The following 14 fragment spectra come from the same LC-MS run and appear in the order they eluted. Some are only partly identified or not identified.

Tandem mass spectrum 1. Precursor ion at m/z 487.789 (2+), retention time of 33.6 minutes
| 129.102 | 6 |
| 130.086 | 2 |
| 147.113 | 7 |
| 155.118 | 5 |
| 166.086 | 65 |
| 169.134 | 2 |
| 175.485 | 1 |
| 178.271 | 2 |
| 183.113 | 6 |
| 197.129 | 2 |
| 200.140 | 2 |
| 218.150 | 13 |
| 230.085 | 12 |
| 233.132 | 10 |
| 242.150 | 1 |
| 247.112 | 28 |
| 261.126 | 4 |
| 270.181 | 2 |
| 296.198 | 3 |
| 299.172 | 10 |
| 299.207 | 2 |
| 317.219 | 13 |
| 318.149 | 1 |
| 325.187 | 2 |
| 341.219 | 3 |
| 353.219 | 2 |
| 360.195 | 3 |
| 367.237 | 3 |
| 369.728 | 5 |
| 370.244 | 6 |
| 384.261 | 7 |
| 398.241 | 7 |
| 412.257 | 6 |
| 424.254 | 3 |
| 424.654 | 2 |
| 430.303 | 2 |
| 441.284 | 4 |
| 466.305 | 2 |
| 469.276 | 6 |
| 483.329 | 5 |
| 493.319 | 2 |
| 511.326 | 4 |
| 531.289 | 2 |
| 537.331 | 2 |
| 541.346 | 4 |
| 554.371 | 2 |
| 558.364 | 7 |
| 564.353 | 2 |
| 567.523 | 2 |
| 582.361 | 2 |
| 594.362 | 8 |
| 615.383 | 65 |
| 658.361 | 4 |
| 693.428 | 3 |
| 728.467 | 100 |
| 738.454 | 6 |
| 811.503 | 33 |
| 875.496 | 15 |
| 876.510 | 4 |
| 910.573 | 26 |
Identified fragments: y(1) +K (147.11); y(2) +A (218.15); y(3) +V (317.22); y(4) +L (430.30); y(6) +AG (558.36); y(7) +G (615.38); y(8) +L (728.47); y(9) +M[Oxidation] (875.50); b(2) +VM[Oxidation] (247.11); b(3) +L (360.20); b(7) (658.36); y(1)-H2O (129.10); y(1)-NH3 (130.09); y(2)-H2O (200.14); y(3)-H2O (299.21); y(9)-CH4SO (811.50); b(2)-CH4SO (183.11); b(3)-CH4SO (296.20); b(4)-CH4SO (353.22); b(5)-CH4SO (424.25); b(7)-CH4SO (594.36); b(8)-CH4SO (693.43); internal M[Oxidation]L-CO (233.13); internal LGA (242.15); internal M[Oxidation]L (261.13); internal GLV (270.18); internal LGAG (299.17); internal M[Oxidation]LG (318.15); internal AGLV (341.22)
Ranking:
  VM[Oxidation]LGAGLVAK	0.99

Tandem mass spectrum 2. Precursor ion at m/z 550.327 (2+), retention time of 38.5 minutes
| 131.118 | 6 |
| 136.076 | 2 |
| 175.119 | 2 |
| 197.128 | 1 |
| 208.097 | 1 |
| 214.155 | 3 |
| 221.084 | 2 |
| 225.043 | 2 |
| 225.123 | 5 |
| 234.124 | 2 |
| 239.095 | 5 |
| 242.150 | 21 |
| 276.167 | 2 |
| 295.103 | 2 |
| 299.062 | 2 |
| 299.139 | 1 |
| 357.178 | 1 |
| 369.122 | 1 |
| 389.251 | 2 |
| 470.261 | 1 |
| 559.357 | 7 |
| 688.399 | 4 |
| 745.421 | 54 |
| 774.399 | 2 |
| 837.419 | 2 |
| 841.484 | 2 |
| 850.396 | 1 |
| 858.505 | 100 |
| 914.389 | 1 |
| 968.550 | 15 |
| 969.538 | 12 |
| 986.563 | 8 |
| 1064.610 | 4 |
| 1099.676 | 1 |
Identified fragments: y(1) +R (175.12); y(2) +T (276.17); y(3) +L (389.25); y(4) +K[Acetyl] (559.36); y(5) +E (688.40); y(6) +G (745.42); y(7) +I (858.51); y(8) +Q (986.56); b(2) +IQ (242.15); y(7)-NH3 (841.48); y(8)-H2O (968.55); y(8)-NH3 (969.54); b(2)-NH3 (225.12); a(2) (214.16); internal GEK[Acetyl] (357.18); internal IGEK[Acetyl] (470.26)
Ranking:
  IQIGEK[Acetyl]LTR	0.90

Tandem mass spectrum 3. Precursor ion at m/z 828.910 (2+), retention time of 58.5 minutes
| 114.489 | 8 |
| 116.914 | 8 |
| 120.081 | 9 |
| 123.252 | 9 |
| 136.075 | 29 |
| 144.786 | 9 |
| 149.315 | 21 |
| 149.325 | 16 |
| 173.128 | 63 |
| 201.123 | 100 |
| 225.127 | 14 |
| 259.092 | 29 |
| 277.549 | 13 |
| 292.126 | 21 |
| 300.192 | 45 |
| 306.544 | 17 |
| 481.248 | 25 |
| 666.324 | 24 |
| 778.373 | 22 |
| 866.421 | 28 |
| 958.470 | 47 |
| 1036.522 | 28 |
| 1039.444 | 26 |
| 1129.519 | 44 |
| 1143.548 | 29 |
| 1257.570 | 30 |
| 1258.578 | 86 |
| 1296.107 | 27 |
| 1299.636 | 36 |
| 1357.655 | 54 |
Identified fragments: y(8) (958.47); y(10) +GQ (1143.55); y(11) +D (1258.58); y(12) +V (1357.66); b(2) +SI (201.12); b(3) +V (300.19); y(7)-NH3 (778.37); a(2) (173.13); imm(F) (120.08); imm(Y) (136.08)
Ranking:
  SIVVDGQYQ[Deamidated]SVDAFK	0.40
  something unlisted	0.60

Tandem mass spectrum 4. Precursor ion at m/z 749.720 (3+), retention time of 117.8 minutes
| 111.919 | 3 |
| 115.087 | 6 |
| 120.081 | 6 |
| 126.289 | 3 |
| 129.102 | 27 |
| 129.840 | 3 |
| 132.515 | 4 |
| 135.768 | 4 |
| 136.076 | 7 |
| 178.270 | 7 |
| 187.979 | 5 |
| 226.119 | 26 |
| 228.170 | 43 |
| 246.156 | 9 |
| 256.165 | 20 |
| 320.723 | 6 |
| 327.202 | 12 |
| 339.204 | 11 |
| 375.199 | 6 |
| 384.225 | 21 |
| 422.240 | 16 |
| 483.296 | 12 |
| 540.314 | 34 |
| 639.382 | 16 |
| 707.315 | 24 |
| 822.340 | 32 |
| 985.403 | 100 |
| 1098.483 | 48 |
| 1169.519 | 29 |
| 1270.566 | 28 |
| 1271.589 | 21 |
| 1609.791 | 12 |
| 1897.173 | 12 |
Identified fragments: y(2) +AR (246.16); y(3) +E (375.20); y(6) +C[Carbamidomethyl]AT (707.32); y(7) +D (822.34); y(8) +Y (985.40); y(9) +I (1098.48); y(10) +A (1169.52); y(11) +T (1270.57); b(2) +[Carbamidomethyl]-VV (256.17); b(3) +A (327.20); b(4) +G (384.23); b(5) +V (483.30); b(6) +G (540.31); b(7) +V (639.38); a(1) (129.10); a(2) (228.17); internal PQ (226.12); internal PQI (339.20); imm(Y) (136.08)
Ranking:
  [Carbamidomethyl]-VVAGVGVPQITAIYDC[Carbamidomethyl]ATEAR	0.75
  something unlisted	0.25

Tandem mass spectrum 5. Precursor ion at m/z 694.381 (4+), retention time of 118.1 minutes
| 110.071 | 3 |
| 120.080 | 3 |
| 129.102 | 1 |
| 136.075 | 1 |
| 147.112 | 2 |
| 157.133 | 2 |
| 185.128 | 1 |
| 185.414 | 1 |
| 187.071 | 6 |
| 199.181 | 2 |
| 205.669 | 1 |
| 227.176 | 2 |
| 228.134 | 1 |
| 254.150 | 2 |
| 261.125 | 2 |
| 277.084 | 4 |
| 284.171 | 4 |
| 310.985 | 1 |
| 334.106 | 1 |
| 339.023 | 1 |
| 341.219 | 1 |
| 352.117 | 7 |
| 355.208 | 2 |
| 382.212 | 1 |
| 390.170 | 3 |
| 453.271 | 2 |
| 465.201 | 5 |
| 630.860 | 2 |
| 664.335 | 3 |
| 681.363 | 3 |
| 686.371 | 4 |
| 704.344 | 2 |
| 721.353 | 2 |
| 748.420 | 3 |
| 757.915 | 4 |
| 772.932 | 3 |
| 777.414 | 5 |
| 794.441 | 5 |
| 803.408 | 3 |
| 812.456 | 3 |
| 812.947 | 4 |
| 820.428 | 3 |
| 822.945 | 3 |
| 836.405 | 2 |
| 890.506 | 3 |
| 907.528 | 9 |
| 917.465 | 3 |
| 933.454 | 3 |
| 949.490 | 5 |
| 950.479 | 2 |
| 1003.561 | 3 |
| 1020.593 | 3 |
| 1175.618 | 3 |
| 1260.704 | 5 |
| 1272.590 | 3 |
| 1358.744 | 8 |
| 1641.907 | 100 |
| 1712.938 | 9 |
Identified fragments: y(1) +K (147.11); y(2) +H (284.17); y(3) +A (355.21); y(11) (1260.70); y(11)++ (630.86); y(14)++ +GVQ (772.93); y(15) +P (1641.91); y(16) +A (1712.94); b(2) +LA (185.13); b(8) (820.43); y(1)-H2O (129.10); y(12)-NH3++ (686.37); y(15)-H2O++ (812.46); y(15)-NH3++ (812.95); b(7)-NH3 (704.34); b(8)-NH3 (803.41); a(2) (157.13); internal VQ (228.13); internal PGV (254.15); imm(H) (110.07); imm(F) (120.08)
Ranking:
  LANFGAFVEIAPGVQGLVH[Carbamidomethyl]ISEIAHK	0.30
  something unlisted	0.70

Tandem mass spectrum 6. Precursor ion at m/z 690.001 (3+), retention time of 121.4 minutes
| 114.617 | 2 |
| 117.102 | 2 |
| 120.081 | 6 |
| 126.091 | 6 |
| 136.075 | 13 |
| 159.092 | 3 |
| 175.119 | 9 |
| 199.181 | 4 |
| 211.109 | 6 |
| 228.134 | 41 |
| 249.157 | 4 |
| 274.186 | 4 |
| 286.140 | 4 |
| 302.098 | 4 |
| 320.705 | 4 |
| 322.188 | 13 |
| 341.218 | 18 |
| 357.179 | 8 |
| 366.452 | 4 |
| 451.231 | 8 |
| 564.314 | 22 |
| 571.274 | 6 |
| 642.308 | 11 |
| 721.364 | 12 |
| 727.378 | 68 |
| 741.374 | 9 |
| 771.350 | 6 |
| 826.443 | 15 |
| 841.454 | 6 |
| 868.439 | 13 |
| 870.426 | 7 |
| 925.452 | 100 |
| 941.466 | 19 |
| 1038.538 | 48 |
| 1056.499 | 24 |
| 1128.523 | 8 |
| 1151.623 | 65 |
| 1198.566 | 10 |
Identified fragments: y(1) +R (175.12); y(2) +F (322.19); y(3) +E (451.23); y(4) +L (564.31); y(5) +Y (727.38); y(6) +V (826.44); y(8) +DD (1056.50); y(10) +AA (1198.57); b(3) +ADV (286.14); b(5) +DK[Acetyl] (571.27); b(6) +A (642.31); b(7) +V (741.37); b(8) +E (870.43); b(9) +A (941.47); internal ADD (302.10); internal K[Acetyl]AV (341.22); internal DK[Acetyl]A (357.18); imm(F) (120.08); imm(K(ac)-NH3) (126.09); imm(Y) (136.08)
Ranking:
  ADVDK[Acetyl]AVEAADDVYLEFR	0.90

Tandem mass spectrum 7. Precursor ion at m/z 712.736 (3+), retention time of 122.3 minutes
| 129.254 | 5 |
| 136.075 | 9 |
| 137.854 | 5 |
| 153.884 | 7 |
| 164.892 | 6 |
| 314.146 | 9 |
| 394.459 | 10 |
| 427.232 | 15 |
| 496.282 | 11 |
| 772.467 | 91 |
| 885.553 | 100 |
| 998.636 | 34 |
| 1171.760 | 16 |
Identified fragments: y(7) (772.47); y(8) +L (885.55)
Ranking:
  DKEIVTSLDLHLINGEVIK	0.60
  something unlisted	0.40

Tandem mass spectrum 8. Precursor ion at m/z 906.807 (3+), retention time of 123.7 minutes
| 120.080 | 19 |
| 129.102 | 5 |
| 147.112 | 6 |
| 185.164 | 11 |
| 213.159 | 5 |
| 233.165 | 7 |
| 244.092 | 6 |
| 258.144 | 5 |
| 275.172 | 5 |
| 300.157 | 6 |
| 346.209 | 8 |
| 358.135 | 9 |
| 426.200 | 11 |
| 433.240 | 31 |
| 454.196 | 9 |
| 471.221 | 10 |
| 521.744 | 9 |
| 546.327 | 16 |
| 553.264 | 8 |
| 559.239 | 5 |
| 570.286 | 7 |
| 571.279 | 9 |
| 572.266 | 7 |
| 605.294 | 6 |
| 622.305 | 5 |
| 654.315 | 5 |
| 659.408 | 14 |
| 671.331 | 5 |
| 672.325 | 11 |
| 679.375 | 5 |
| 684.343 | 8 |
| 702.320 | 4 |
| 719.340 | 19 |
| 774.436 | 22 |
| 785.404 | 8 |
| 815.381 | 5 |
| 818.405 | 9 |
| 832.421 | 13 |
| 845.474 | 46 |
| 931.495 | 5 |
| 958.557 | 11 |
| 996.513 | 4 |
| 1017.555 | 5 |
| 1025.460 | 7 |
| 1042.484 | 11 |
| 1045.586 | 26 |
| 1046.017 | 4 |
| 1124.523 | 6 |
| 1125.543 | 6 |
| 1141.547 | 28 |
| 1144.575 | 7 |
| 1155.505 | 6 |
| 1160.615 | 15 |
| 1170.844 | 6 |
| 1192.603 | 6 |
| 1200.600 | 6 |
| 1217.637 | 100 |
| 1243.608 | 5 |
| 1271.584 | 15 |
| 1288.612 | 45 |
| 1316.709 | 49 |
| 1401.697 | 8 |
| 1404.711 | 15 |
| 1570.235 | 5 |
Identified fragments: y(1) +K (147.11); y(2) +Q (275.17); y(3) +A (346.21); y(4) +S (433.24); y(5) +L (546.33); y(6) +L (659.41); y(7) +D (774.44); y(8) +A (845.47); y(9) +L (958.56); y(10) +S (1045.59); y(11) +D (1160.62); y(12) +G (1217.64); y(13) +V (1316.71); y(19)++ (1017.56); b(2) +QD (244.09); b(3) +N (358.14); b(4) +I (471.22); b(5) +V (570.29); b(9) (1042.48); b(9)++ (521.74); b(10) +V (1141.55); b(10)++ (571.28); b(11) +F (1288.61); b(12) +I (1401.70); y(1)-H2O (129.10); y(2)-NH3 (258.14); y(12)-NH3 (1200.60); b(4)-NH3 (454.20); b(5)-NH3 (553.26); b(9)-NH3 (1025.46); b(10)-NH3 (1124.52); b(11)-NH3 (1271.58); internal IV-CO (185.16); internal IV (213.16); internal LAD (300.16); imm(F) (120.08)
Ranking:
  QDNIVNKDDVFIVGDSLADLLSAQK as its M+1 isotope	0.99

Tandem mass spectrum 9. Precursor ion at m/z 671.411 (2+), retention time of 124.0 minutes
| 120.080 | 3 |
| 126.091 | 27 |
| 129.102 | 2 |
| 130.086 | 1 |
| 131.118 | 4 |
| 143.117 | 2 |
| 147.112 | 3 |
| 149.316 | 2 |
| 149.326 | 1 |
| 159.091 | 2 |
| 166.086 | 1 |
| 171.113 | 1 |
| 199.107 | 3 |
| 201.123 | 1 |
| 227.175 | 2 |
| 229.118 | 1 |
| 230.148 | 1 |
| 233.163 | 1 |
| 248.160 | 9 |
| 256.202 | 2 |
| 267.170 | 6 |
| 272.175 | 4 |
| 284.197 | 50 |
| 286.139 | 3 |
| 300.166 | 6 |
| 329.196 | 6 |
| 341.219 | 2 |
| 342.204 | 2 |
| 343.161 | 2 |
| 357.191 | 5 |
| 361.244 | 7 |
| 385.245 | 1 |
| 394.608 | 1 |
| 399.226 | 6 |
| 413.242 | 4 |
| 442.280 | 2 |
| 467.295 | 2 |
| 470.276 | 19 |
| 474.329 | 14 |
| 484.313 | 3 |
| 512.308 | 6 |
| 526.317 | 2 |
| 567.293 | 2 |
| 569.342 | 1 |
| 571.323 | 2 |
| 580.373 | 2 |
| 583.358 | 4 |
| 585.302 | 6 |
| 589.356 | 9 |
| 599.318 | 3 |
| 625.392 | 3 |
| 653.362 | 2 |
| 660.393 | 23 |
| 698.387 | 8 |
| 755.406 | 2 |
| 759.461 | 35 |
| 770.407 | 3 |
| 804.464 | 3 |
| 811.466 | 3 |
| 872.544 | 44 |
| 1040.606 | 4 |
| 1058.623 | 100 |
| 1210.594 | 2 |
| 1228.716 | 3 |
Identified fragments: y(1) +K (147.11); y(2) +T (248.16); y(3) +L (361.24); y(4) +L (474.33); y(5) +D (589.36); y(6) +A (660.39); y(7) +V (759.46); y(8) +L (872.54); y(9) +W (1058.62); b(2) +LK[Acetyl] (284.20); b(3) +W (470.28); b(4) +L (583.36); y(1)-H2O (129.10); y(1)-NH3 (130.09); y(2)-H2O (230.15); y(9)-H2O (1040.61); b(2)-NH3 (267.17); a(2) (256.20); a(3) (442.28); internal VA (171.11); internal DL-CO (201.12); internal LL (227.18); internal DL (229.12); internal VAD (286.14); internal K[Acetyl]W-CO (329.20); internal DLL (342.20); internal K[Acetyl]W (357.19); internal LVAD (399.23); internal ADLL (413.24); internal K[Acetyl]WLV (569.34); imm(K(ac)-NH3) (126.09); imm(K(ac)) (143.12); imm(W) (159.09)
Ranking:
  LK[Acetyl]WLVADLLTK	0.90

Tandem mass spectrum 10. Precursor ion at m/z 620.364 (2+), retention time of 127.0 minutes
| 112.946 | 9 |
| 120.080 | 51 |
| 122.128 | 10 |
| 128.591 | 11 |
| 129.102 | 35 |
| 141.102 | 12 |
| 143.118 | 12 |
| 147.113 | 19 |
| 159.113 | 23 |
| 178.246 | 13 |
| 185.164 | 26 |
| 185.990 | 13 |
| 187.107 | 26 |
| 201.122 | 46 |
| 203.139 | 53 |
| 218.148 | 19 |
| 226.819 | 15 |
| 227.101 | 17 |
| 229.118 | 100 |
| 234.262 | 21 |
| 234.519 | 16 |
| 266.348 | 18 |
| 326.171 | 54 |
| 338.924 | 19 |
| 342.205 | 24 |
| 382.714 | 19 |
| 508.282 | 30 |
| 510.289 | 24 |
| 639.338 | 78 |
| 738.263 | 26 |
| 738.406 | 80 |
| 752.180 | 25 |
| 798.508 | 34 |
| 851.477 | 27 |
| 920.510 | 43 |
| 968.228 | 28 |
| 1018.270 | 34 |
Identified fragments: y(2) +IA (203.14); b(2) +VE (229.12); b(3) +I (342.21); b(5) +AP (510.29); b(6) +E (639.34); b(7) +V (738.41); b(8) +L (851.48); b(9)-H2O (920.51); a(2) (201.12); internal SV-CO (159.11); internal SV (187.11); internal PE (227.10); internal PEV (326.17)
Ranking:
  VEIAPEVLSVIA	0.99

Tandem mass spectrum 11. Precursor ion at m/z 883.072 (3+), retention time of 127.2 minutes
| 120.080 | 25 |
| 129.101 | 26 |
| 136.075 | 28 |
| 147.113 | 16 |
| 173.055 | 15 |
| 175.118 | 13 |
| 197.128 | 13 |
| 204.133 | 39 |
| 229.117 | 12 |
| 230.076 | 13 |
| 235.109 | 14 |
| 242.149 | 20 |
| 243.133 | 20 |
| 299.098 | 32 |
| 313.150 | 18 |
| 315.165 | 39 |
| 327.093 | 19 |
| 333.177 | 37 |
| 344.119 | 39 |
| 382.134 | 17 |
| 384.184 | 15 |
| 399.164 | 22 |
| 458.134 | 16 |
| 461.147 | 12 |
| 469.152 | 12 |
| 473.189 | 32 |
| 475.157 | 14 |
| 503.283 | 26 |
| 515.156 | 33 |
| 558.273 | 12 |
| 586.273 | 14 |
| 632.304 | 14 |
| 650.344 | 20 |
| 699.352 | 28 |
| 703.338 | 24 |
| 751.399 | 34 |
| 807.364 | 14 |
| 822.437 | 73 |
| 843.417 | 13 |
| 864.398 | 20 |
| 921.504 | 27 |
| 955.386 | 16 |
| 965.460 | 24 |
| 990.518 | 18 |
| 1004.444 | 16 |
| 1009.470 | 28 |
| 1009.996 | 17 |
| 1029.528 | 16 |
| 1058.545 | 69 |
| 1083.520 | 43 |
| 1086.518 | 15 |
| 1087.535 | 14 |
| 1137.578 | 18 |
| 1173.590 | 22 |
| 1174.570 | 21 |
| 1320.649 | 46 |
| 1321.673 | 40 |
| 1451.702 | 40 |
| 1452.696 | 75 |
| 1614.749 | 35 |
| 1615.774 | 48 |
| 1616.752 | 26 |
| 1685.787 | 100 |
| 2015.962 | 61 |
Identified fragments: y(1) +K (147.11); y(2) +G (204.13); y(3) +E (333.18); y(5) +GI (503.28); y(6) +F (650.34); y(7) +T (751.40); y(8) +A (822.44); y(9) +V (921.50); y(10) +H (1058.55); y(11) +D (1173.59); y(12) +F (1320.65); y(13) +M (1451.70); y(14) +Y (1614.75); y(15) +A (1685.79); y(15)++ (843.42); y(19) (2015.96); y(21)++ +GV (1086.52); b(2) +N[Deamidated]G (173.06); b(3) +G (230.08); b(4) +N (344.12); b(5) +M (475.16); y(1)-H2O (129.10); y(3)-H2O (315.17); b(4)-NH3 (327.09); b(5)-NH3 (458.13); b(6)-NH3 (515.16); internal AY (235.11); internal IE (243.13); imm(F) (120.08); imm(Y) (136.08); y(13) 13C (1452.70)
Ranking:
  N[Deamidated]GGNMGVSGSVAYMFDHVATFGIEGK as its M+1 isotope	0.85
  something unlisted	0.15

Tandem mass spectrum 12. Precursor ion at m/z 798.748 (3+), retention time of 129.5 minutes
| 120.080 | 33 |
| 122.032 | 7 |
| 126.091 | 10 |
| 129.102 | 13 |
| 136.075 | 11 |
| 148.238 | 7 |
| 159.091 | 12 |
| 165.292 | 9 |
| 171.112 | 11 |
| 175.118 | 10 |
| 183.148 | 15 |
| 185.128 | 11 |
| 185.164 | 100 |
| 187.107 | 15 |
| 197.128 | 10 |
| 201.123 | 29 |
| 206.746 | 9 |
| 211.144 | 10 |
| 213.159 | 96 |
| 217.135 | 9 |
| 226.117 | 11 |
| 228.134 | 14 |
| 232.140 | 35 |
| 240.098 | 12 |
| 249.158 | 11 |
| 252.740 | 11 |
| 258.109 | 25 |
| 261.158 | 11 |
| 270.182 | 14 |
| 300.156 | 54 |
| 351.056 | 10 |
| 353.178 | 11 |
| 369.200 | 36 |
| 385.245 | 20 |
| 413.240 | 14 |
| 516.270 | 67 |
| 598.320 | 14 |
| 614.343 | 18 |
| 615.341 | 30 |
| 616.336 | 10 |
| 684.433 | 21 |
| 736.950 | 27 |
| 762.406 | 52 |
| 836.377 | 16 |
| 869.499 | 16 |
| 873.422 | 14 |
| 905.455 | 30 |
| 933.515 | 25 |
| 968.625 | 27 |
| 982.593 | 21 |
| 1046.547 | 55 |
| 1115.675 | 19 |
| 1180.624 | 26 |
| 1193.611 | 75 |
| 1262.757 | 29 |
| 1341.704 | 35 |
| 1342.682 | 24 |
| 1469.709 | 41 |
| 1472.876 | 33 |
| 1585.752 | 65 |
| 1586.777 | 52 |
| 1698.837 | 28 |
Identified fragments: y(1) +R (175.12); y(2) +G (232.14); y(3) +H (369.20); y(4) +F (516.27); y(5) +V (615.34); y(6) +F (762.41); y(8) +NK[Acetyl] (1046.55); y(9) +F (1193.61); y(11) +EF (1469.71); b(2) +VL (213.16); y(5)-NH3 (598.32); a(2) (185.16); internal VGA (228.13); internal EQ-H2O (240.10); internal EQ (258.11); internal LVG (270.18); imm(F) (120.08); imm(K(ac)-NH3) (126.09)
Ranking:
  VLVGAEQLDEFFNK[Acetyl]FVFHGR	0.90

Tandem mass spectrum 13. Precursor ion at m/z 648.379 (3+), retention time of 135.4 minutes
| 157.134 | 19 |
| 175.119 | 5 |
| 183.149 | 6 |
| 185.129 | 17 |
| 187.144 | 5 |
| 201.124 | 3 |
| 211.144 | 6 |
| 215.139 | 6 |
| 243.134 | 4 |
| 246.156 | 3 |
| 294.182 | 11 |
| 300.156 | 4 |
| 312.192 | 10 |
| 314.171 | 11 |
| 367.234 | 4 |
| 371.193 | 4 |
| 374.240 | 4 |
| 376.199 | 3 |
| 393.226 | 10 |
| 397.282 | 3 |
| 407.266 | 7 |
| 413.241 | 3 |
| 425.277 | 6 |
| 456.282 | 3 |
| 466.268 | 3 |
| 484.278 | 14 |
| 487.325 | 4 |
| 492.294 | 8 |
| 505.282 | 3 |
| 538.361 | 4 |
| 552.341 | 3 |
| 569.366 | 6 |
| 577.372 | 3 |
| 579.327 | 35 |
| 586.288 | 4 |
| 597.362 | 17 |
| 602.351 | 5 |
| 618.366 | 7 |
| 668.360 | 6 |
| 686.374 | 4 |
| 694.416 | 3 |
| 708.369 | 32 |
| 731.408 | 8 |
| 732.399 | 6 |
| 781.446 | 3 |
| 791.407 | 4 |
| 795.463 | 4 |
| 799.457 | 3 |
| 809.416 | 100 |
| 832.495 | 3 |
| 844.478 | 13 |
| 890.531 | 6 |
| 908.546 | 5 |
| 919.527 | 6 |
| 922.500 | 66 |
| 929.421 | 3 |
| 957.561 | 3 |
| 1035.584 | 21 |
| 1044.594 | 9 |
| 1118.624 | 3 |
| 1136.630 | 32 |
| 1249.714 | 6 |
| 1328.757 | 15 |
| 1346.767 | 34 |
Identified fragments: y(1) +R (175.12); y(2) +A (246.16); y(3) +F (393.23); y(4) +V (492.29); y(5) +S (579.33); y(6) +E (708.37); y(7) +T (809.42); y(8) +I (922.50); y(9) +I (1035.58); y(10) +T (1136.63); y(11) +L (1249.71); y(12) +P (1346.77); b(2) +AL (185.13); b(3) +E (314.17); b(5) +LG (484.28); b(6) +I (597.36); b(7) +P (694.42); b(9) +LT (908.55); y(3)-NH3 (376.20); y(7)-H2O (791.41); y(10)-H2O (1118.62); y(12)-H2O (1328.76); b(5)-H2O (466.27); b(9)-H2O (890.53); a(2) (157.13); a(5) (456.28); a(6) (569.37); internal IP-CO (183.15); internal LT-CO (187.14); internal IP (211.14); internal LT (215.14); internal LE (243.13); internal PLT-H2O (294.18); internal ELG (300.16); internal PLT (312.19); internal LELG (413.24); internal IPLT (425.28); internal PLTII (538.36)
Ranking:
  ALELGIPLTIITESVFAR	0.98

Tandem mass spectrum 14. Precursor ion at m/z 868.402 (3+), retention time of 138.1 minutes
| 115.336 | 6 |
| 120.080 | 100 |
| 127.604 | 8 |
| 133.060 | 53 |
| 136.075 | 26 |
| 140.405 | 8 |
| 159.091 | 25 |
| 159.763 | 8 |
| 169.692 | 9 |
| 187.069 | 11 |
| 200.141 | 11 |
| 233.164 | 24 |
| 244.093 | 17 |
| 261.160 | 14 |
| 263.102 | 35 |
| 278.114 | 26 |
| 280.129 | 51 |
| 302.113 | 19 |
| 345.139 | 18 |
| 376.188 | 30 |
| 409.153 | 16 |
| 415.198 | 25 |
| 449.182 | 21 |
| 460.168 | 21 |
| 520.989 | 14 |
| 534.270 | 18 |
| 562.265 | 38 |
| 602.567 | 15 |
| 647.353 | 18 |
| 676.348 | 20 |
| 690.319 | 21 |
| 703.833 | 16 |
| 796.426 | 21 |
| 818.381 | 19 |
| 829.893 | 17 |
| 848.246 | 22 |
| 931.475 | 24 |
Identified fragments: y(1) +N (133.06); y(2) +F (280.13); b(2) +IF (261.16); b(3) +D (376.19); b(4) +W (562.27); b(7) +LQQ (931.48); y(2)-NH3 (263.10); a(2) (233.16); a(4) (534.27); internal NE (244.09); internal YN (278.11); internal DW (302.11); internal TNE (345.14); internal MYN (409.15); internal DWL (415.20); internal FDW (449.18); internal DTNE (460.17); imm(F) (120.08); imm(Y) (136.08); imm(W) (159.09)
Ranking:
  IFDWLQQQGNIDTNEMYNIFN	0.90

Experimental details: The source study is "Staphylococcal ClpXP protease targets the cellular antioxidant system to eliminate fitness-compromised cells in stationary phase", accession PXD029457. The sample originates from Staphylococcus aureus. 100 µg protein reduced (DTT), alkylated (iodoacetamide), trypsin digested, C18 cleaned; 500 ng on 50 cm PepMap C18 nanoLC, 155 min gradient; Orbitrap Fusion Lumos DDA, HCD, MS1 120k, MS2 30k. Proteolytic enzyme: trypsin. Instrument | Orbitrap Fusion Lumos.